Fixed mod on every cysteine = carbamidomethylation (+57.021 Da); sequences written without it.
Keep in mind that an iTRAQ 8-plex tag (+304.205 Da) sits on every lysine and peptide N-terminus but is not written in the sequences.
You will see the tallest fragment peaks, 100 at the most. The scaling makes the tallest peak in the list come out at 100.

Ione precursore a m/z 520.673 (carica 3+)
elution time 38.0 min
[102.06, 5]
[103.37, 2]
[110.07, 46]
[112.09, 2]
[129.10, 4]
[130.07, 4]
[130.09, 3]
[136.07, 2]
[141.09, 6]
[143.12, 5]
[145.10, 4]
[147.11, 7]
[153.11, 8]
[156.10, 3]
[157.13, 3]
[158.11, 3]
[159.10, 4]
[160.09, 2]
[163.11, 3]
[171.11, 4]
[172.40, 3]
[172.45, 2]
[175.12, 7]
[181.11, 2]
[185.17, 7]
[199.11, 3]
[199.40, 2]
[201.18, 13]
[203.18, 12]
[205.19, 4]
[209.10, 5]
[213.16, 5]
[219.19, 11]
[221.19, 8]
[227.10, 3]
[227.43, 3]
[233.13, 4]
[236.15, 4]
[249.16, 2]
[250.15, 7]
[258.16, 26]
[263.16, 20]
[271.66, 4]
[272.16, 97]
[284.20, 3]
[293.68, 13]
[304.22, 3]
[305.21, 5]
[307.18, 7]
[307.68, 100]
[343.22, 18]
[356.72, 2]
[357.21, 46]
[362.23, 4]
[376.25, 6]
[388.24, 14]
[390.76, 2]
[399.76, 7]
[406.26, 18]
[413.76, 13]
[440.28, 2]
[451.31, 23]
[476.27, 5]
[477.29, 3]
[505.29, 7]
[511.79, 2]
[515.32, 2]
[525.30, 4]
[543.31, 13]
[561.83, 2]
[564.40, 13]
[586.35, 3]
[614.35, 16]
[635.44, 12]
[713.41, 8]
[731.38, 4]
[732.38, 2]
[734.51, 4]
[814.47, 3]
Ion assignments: imm(H) = 110.07, int AV-CO = 143.12, int AV = 171.11, int HA-CO = 181.11, int HA = 209.10, b2-H2O++ = 263.16, b2++ = 272.16, int AVL = 284.20, intact tag = 305.21, b3++ = 307.68, b4++ = 357.21, b1 = 406.26, b5++ = 413.76, y1 = 451.31, a2 = 515.32, b2-H2O = 525.30, b2 = 543.31, y2 = 564.40, a3 = 586.35, b3 = 614.35, y3 = 635.44, b4 = 713.41, y4 = 734.51
Ranking:
1) THAVLVALK (confidence 0.99)
Mods: only the fixed ones
Calculated monoisotopic mass: 1559.0020 Da
Share of listed intensity explained: 61%
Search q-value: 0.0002
Protein's organism: Capra hircus

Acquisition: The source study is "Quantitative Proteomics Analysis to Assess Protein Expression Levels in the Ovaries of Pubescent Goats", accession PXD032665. The sample analysed here came from Capra hircus. Protein digestion was performed with trypsin. The instrument in this experiment was Q Exactive HF.